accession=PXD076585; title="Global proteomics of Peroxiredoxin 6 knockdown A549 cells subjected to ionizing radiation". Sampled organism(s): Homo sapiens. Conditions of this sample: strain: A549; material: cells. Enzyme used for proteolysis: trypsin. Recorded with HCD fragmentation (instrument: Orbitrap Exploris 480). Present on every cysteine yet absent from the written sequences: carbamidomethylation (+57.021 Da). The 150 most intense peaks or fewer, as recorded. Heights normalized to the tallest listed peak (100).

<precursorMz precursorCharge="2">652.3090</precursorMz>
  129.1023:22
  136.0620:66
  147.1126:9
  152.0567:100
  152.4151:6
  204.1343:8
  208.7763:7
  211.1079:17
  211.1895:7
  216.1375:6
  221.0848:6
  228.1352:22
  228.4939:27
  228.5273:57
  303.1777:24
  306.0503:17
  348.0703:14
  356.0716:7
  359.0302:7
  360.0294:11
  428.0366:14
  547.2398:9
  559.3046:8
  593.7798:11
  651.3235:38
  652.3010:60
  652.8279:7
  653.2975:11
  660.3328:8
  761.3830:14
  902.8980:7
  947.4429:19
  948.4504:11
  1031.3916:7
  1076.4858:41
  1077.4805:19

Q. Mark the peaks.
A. 1076.4858 y10 | 303.1777 y3 | 228.1352 b2 | 947.4429 y9 | 1077.4805 y10 13C | 211.1079 b2-NH3 | 761.3830 y7 | 948.4504 y9 13C | 547.2398 y5 | 660.3328 y6

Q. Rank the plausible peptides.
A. {"VQEGETIEDGAR": 0.99}